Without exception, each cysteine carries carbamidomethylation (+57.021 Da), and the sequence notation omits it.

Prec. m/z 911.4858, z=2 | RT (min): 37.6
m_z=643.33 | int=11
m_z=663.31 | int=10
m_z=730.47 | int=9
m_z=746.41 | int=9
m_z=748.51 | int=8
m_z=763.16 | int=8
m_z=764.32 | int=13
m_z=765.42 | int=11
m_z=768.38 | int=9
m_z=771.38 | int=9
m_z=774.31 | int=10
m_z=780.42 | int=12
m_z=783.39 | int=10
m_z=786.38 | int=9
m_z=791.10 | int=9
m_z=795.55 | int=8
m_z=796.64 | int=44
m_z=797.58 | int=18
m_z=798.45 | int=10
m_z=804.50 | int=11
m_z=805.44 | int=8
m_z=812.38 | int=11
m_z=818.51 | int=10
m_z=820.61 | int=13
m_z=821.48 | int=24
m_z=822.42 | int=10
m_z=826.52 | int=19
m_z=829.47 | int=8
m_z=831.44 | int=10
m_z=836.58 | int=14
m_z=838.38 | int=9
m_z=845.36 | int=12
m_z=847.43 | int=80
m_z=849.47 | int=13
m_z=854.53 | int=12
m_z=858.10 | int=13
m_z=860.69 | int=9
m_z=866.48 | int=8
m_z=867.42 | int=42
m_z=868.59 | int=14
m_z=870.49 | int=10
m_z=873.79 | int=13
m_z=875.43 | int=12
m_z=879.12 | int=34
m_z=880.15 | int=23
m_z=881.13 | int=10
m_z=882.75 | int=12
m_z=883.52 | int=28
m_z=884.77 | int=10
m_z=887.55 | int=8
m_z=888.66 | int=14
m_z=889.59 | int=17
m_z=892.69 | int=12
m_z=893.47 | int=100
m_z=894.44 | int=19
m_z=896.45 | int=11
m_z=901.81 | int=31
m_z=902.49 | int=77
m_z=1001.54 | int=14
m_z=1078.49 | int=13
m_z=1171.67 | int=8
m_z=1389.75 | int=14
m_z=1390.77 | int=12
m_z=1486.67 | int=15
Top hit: KDSALQMGSIKEKMKAG, low
Labelled peaks: 643.33 = b6; 663.31 = y6; 746.41 = a7 or y14 2+; 774.31 = b7; 831.44 = b8; 847.43 = y16 2+; 902.49 = parent-H2O 2+

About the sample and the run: Recorded for this sample: run type: standard; material: synthetic tryptic peptide pool. Instrument and fragmentation method: Orbitrap Fusion ETD, CID. Fragment m/z values are accurate only to about 0.5. No biological sample was used; the peptides were synthesised.